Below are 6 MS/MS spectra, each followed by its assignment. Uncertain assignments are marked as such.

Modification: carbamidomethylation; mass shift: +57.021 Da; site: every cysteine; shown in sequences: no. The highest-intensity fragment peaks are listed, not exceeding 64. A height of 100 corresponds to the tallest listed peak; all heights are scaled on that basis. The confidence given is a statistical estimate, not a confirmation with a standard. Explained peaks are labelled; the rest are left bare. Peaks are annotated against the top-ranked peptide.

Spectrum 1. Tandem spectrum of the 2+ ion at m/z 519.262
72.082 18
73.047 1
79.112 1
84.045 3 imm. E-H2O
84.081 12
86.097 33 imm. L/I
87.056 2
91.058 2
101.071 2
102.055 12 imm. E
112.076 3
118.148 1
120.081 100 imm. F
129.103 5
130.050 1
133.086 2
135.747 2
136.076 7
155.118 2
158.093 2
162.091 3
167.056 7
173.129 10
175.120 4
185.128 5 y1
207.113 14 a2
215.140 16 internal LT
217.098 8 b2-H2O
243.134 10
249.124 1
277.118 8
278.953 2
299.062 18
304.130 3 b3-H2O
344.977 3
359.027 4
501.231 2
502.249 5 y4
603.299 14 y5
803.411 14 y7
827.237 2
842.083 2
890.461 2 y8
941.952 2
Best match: FSSLTSTER[Label:13C(6)15N(4)] 0.99

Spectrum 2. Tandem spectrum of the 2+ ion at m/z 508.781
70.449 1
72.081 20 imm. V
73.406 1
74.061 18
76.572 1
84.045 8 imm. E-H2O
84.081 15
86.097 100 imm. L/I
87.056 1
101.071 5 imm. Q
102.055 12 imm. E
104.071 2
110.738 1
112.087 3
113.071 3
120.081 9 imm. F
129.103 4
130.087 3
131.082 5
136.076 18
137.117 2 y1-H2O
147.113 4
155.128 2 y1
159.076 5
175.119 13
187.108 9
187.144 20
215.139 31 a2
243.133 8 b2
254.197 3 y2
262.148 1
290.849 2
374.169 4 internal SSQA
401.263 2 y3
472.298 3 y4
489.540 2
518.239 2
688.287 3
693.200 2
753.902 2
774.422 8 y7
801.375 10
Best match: LESSQAFVK[Label:13C(6)15N(2)] 0.55

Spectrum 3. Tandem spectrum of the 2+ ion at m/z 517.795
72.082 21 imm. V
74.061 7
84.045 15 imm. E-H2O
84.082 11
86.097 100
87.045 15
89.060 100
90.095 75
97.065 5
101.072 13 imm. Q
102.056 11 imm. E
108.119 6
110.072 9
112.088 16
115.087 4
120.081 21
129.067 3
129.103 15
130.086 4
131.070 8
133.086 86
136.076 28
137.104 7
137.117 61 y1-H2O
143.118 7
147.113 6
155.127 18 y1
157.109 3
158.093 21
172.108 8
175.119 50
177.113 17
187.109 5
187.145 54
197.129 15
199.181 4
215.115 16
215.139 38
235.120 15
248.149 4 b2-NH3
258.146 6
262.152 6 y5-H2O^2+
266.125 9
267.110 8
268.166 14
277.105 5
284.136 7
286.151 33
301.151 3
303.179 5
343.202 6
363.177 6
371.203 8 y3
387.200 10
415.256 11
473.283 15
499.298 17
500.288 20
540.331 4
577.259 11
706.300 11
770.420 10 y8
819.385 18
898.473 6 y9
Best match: K[Label:13C(6)15N(2)]QASAAVSEK[Label:13C(6)15N(2)] 0.35

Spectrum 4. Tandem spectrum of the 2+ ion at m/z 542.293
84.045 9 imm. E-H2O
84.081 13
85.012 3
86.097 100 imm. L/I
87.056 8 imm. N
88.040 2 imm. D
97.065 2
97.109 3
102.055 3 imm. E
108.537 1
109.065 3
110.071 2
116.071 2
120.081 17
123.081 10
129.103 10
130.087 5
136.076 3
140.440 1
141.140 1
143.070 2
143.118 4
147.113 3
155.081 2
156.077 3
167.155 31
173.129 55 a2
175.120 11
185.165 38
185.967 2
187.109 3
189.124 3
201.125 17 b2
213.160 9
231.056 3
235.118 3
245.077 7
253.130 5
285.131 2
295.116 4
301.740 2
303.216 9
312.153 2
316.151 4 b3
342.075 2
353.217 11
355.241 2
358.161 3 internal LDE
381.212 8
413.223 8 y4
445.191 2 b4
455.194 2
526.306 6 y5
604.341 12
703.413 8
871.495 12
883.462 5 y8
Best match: SLDEIIGSNK[Label:13C(6)15N(2)] 0.50

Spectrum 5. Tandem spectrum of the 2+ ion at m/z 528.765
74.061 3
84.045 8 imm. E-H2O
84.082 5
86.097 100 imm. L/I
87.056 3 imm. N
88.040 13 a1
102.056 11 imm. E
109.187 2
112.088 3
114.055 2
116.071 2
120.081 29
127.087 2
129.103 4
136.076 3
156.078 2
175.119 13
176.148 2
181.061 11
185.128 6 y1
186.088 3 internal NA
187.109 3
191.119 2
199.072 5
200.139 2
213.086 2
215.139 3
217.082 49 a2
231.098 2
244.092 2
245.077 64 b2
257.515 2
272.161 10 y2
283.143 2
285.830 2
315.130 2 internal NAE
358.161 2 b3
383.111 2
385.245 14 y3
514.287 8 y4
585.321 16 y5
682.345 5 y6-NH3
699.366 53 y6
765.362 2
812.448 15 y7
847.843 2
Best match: DEINAEISR[Label:13C(6)15N(4)] 0.99

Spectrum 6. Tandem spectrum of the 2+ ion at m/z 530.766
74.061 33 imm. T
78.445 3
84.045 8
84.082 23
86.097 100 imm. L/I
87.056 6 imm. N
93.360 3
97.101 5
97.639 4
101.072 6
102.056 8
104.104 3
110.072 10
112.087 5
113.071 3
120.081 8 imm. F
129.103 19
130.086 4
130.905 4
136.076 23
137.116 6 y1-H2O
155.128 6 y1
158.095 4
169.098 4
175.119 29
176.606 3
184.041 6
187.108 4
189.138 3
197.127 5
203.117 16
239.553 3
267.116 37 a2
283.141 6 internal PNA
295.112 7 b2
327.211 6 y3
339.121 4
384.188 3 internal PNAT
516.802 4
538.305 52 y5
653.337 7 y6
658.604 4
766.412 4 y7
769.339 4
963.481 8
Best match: M[Oxidation]FIDPNATK[Label:13C(6)15N(2)] 0.99

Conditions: Peptides were generated by digestion with trypsin. MS/MS acquired on Q Exactive Plus. The software merged each recognised isotope cluster into one peak at charge 1.